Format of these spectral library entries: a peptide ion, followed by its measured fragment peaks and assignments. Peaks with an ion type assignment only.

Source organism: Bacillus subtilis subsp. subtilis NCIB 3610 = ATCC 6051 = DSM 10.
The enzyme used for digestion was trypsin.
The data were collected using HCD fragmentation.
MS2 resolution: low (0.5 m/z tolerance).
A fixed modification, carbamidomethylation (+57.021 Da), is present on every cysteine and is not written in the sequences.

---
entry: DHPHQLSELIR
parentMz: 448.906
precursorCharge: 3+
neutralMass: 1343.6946
Mz: [252.94, 308.29, 401.22, 408.24, 487.20, 498.43, 530.21, 546.91, 617.25, 618.24, 730.33, 731.41, 858.42, 859.50]
intensity: [97, 44, 26, 100, 34, 27, 27, 26, 78, 24, 40, 11, 29, 12]
assignment: ["b2", "b5^2+", "y3", "b7^2+", "b4", "y8^2+", "y4", "y9^2+", "y5", "y5 isotope", "y6", "y6 isotope", "y7", "y7 isotope"]
Chance of being right: 0.99

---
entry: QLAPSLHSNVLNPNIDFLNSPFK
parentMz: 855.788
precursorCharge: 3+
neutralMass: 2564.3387
Mz: [214.15, 224.19, 225.16, 242.21, 294.23, 295.21, 313.23, 391.22, 478.25, 592.21, 646.28, 705.22, 706.24, 848.47, 852.46, 853.52, 931.32, 967.41, 968.55, 1080.55, 1127.57, 1162.64]
intensity: [100, 27, 31, 68, 25, 34, 68, 75, 63, 52, 52, 46, 26, 33, 54, 25, 27, 84, 65, 32, 37, 28]
assignment: ["a2", "b2-H2O", "b2-NH3", "b2", "y2", "b3-H2O", "b3", "y3", "y4", "y5", "y11^2+", "y6", "y6 isotope", "b16-H2O^2+", "y7", "y7 isotope", "b17^2+ or b9-NH3", "y8", "y8 isotope", "y9", "y20^2+ or b21-H2O^2+", "y21^2+"]
Chance of being right: 0.99

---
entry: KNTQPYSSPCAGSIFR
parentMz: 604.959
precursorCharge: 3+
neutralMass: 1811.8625
Mz: [215.15, 243.12, 454.42, 472.20, 522.23, 523.21, 569.21, 579.22, 580.22, 650.20, 651.26, 732.34, 801.27, 810.29, 811.28, 906.25, 907.56]
intensity: [11, 14, 100, 29, 30, 14, 14, 51, 14, 65, 15, 12, 15, 45, 11, 13, 64]
assignment: ["a2", "b2", "y8^2+", "b4", "y4", "y4 isotope", "b5", "y5", "y5 isotope", "y6", "y6 isotope", "b6", "b7-H2O", "y7", "y7 isotope", "b8", "y8"]
Chance of being right: 0.90